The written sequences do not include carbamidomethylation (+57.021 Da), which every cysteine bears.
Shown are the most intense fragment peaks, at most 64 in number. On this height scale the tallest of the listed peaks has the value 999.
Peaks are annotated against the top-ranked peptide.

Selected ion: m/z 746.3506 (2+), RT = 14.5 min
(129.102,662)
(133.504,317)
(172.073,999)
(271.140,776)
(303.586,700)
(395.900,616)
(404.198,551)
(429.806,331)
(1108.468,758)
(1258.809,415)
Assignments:
404.20  y(3)
1108.47  y(9)
172.07  b(2)
271.14  b(3)
129.10  y(1)-H2O
Suggested sequence: GNVISDMKNEPCK, 0.90
Mass error: +0.6 ppm
Bond coverage: 4 of 12
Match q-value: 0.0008
Organism: Anncaliia algerae

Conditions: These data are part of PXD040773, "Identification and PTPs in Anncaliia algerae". Material from Anncaliia algerae was analysed. Recorded for this sample: material: purified polar tubes from germinated spores; extract: total extract: 2.5% SDS with 100 mM DTT. Proteins were digested with trypsin. Tandem mass spectra were obtained on Q Exactive HF by means of HCD fragmentation.